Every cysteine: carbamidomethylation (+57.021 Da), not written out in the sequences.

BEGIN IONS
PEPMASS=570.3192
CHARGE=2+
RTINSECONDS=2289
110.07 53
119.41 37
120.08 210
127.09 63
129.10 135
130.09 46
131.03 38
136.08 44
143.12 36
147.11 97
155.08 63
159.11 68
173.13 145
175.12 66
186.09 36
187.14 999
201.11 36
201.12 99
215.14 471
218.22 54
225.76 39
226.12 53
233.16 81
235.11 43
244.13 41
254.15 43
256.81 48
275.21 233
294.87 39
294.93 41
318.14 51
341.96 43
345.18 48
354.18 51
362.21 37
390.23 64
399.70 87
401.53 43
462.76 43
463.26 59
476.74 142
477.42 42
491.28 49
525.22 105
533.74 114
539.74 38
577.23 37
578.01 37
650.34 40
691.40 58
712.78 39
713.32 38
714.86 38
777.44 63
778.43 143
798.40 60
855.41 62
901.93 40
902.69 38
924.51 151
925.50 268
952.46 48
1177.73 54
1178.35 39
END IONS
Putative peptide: TLFSTVTN[Deamidated]KK 99%
Modifications: deamidation on N8; Elemental formula: C51H86N12O17; Calculated mass: 1138.6234 Da; Precursor mass error: +0.4 ppm; Cleavages seen: 7 of 9; Protein: UDP-glucose 6-dehydrogenase (A0A0F7SRR8); Location: 326-335; Organism: Phaffia rhodozyma; Measured neutral mass: 1138.624 Da; Residues whose order the peaks leave open: T1-L2, T5-V6
Explained peaks:
imm F: 120.08
y1-H2O+: 129.10
y1-NH3+: 130.09
y1+: 147.11
int TV-CO: 173.13
a2+: 187.14
int TV: 201.12
b2+: 215.14
int FS: 235.11
int N[Deamidated]K: 244.13
y2+: 275.21
int TN[Deamidated]K: 345.18
b3+: 362.21
y3+: 390.23
y8++: 463.26
y4+: 491.28
y6+: 691.40
y7+: 778.43
y8+: 925.50

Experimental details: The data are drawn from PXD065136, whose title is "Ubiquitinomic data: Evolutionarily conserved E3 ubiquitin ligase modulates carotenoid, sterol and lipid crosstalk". In terms of species, the sample is from Phaffia rhodozyma. Recorded for this sample: strain: CBS 6938; material: cells; time: 12 h culture; extract: K-ε-GG ubiquitin remnant peptide enrichment. Protease for the digest: trypsin. The measurements used Q Exactive HF-X as the mass spectrometer and HCD for fragmentation.